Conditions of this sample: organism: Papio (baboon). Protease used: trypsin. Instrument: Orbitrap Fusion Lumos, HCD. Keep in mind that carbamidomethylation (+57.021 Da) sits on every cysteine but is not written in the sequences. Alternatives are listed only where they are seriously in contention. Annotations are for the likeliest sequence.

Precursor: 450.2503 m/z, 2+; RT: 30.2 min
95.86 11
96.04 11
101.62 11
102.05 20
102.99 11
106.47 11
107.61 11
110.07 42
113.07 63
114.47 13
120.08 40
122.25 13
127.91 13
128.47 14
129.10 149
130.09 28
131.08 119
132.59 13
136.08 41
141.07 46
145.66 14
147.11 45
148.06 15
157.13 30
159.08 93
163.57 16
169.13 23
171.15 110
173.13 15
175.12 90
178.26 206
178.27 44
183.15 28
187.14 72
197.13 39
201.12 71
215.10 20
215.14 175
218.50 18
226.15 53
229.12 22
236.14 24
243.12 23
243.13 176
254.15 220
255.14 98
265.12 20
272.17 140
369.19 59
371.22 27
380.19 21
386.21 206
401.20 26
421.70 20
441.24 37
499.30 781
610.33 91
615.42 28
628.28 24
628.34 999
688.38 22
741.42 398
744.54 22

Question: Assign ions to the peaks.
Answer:
- 102.05: immonium E
- 131.08: a2
- 141.07: b2-H2O
- 159.08: b2
- 175.12: y1
- 187.14: int(TI-CO)
- 197.13: int(TI-H2O)
- 215.14: int(TI)
- 243.13: int(IE)
- 254.15: b3-H2O
- 255.14: y2-NH3
- 272.17: y2
- 369.19: y3-NH3
- 371.22: y6^2
- 386.21: y3
- 401.20: b4
- 441.24: precursor-H2O^2
- 499.30: y4
- 741.42: y6

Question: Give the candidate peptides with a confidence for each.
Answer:
1) GTIEINPR: 99%